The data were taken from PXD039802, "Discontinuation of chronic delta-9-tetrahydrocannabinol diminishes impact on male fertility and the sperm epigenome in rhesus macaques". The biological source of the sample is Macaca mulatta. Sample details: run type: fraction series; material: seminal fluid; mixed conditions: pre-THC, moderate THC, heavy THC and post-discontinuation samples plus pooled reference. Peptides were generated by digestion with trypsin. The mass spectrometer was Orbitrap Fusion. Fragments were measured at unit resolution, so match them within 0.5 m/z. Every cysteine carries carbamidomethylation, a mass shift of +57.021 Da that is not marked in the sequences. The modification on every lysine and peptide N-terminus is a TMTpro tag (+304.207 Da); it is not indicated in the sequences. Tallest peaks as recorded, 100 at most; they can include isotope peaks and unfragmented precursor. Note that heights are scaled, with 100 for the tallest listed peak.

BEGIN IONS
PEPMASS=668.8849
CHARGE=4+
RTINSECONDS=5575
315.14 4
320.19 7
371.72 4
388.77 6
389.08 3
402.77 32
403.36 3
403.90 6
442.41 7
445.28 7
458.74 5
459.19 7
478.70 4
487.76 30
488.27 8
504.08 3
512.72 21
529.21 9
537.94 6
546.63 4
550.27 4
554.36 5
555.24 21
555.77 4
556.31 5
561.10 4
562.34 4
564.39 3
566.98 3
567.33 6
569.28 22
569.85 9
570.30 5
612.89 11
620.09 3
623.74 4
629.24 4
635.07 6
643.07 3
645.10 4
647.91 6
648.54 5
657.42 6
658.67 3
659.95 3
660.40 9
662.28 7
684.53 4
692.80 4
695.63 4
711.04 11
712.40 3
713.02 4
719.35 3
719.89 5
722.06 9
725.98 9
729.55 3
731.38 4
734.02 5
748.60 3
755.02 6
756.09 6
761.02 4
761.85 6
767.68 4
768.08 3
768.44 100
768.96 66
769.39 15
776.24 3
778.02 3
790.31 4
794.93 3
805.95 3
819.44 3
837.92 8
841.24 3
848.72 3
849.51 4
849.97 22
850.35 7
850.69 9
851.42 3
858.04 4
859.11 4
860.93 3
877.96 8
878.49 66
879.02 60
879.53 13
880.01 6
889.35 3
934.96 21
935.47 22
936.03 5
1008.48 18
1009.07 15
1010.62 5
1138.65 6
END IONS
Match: HSQFIGYPITLFVEKER (0.99)
PTMs: only the fixed ones; Elemental formula: C113[13C]14H196N26[15N]4O32; Calculated monoisotopic mass: 2671.4983 Da; Share of listed intensity explained: 39%; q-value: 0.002; From protein: Heat shock protein 90 alpha family class A member 1 (HSP90AA1, A0A5F8ARZ4); Location: 210-226; Protein's organism: Macaca mulatta; Measured neutral mass: 2671.510 Da
Assigned peaks: y(10)++ (768.44), y(12)++ (878.49), b(4)++ (402.77), b(6)++ (487.76), b(7)++ (569.28), y(11)++ (849.97), y(13)++ (935.47), y(10)+++ (512.72), y(14)++ (1008.48), y(7)++ (612.89), y(9)-H2O++ (711.04), b(2) (529.21), b(1) (442.41), b(3) (657.42)